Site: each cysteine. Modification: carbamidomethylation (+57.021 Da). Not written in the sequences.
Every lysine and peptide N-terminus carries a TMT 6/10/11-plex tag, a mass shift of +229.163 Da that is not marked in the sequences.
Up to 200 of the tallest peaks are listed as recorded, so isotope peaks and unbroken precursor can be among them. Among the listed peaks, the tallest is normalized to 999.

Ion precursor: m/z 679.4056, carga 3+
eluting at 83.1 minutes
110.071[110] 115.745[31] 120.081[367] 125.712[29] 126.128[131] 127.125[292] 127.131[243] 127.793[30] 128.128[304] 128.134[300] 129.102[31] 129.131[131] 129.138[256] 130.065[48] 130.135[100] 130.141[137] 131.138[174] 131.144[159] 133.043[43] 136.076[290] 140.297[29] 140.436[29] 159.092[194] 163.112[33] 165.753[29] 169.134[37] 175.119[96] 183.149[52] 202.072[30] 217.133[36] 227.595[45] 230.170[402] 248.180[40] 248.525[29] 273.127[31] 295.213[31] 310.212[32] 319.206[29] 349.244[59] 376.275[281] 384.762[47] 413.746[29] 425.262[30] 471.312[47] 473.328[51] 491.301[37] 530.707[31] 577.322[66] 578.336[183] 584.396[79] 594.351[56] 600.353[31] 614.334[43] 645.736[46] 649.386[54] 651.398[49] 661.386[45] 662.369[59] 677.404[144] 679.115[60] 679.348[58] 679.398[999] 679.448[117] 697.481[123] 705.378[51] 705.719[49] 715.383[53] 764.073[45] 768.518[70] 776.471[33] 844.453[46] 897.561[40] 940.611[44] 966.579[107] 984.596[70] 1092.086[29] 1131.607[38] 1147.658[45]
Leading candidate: ILQIAESYLVVSDK
Probability: 99%
Also possible: nothing close
Mass error: -1.0 ppm | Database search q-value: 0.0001 | Protein's organism: Mus musculus | Observed mass: 2035.195 Da | Residues whose order the peaks leave open: I1-Q3
Assigned peaks:
tag reporter 126.128
tag reporter 127.125
tag reporter 127.131
tag reporter 128.128
tag reporter 128.134
tag reporter 129.131
tag reporter 129.138
tag reporter 130.135
tag reporter 130.141
tag reporter 131.138
tag reporter 131.144
Y immonium 136.076
cleaved tag 230.170
y1 376.275
y2 491.301
y3 578.336
b3 584.396
y4 677.404
b4 697.481
b5 768.518
y5 776.471
b6 897.561
b7-H2O 966.579
b7 984.596
b8 1147.658

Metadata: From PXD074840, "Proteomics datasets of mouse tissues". The sample was sourced from Mus musculus. Experimental condition: strain: C57BL/6N; sex: male and female mixed in TMT set. The peptides result from digestion with trypsin. The spectra come from Orbitrap Exploris 240, and fragmentation was by HCD.